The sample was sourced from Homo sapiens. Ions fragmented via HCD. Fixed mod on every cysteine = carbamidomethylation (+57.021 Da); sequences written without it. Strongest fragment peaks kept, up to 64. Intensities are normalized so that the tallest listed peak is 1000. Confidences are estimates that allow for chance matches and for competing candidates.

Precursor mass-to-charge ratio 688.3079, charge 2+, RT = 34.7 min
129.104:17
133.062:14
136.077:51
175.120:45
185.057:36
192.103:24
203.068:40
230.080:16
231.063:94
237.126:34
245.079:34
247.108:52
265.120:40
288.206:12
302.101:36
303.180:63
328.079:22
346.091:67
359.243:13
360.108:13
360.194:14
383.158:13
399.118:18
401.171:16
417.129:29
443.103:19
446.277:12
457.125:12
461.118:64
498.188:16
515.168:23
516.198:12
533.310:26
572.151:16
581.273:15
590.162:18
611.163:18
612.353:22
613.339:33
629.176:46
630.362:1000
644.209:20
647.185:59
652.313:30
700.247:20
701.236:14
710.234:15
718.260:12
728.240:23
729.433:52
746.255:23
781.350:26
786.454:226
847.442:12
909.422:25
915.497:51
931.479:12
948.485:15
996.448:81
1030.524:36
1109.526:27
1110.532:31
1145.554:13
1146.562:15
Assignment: DDDDEGVPSSALR
Probability: 99%
Modified residues: none
Chemical formula: C54H86N16O26
Monoisotopic mass: 1374.5899 Da
Mass error: +8.2 ppm
Explained intensity: 73%
Bond coverage: 11 of 12
Species: Homo sapiens
Measured neutral mass: 1374.601 Da
Assigned peaks: y1 at 175.12, y2 at 288.21, y3 at 359.24, y4 at 446.28, y5 at 533.31, y6 at 630.36, y7 at 729.43, y8 at 786.45, y9 at 915.50, y10 at 1030.52, y11 at 1145.55, b2 at 231.06, b3 at 346.09, b4 at 461.12, b5 at 590.16, b6 at 647.19, b7 at 746.26, y6-H2O at 612.35, y6-NH3 at 613.34, b3-H2O at 328.08, b4-H2O at 443.10, b5-H2O at 572.15, b6-H2O at 629.18, b7-H2O at 728.24, a2 at 203.07, a7 at 718.26, int. DE at 245.08, int. DEG at 302.10, int. DDE at 360.11, int. DEGV at 401.17, int. DDEG at 417.13, y11 13C at 1146.56